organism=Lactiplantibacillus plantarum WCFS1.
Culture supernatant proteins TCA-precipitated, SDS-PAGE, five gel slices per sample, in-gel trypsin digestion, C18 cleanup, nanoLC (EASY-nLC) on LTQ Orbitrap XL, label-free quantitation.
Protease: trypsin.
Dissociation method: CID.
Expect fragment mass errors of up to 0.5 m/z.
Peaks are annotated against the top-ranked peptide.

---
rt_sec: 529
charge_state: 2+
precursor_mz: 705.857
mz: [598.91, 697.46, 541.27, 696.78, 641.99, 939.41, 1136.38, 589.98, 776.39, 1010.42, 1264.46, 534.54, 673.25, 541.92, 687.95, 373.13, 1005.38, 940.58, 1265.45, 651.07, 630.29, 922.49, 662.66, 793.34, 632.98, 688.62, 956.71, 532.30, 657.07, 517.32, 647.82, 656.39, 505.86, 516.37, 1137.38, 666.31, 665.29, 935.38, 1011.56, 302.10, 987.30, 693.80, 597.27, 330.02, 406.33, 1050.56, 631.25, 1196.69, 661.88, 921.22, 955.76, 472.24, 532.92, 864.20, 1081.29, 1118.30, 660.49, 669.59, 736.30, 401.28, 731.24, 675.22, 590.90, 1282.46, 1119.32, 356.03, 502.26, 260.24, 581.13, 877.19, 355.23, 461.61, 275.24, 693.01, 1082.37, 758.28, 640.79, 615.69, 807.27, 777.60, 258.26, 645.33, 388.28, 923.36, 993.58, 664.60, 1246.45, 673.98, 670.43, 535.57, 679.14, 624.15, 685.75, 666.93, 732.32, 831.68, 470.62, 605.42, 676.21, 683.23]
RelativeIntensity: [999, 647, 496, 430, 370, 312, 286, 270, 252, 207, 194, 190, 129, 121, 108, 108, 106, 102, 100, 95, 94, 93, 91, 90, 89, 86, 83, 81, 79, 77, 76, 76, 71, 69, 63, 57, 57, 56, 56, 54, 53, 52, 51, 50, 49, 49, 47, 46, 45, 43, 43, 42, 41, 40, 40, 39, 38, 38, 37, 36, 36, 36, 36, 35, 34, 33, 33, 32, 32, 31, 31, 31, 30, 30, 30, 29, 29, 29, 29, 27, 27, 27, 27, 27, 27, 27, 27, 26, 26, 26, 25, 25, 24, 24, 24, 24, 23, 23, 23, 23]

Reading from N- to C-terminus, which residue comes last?
It is lysine (K).

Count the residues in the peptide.
Peptide length = 12 residues.

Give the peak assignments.
mz,ion
275.24,y2
302.10,a3
330.02,b3
373.13,a4
472.24,b5
541.27,y9 2+
598.91,y10 2+
632.98,b11 2+
645.33,y5-NH3
696.78,parent-H2O 2+
731.24,b7-H2O
776.39,y6
922.49,y7-NH3
923.36,y7-NH3 M+1
939.41,y7
940.58,y7 M+1
987.30,b9-H2O
1005.38,b9
1010.42,y8
1011.56,y8 M+1
1136.38,b10
1137.38,b10 M+1
1246.45,b11-H2O
1264.46,b11
1265.45,b11 M+1

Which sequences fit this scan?
VDDAAYNKQMKK (0.99)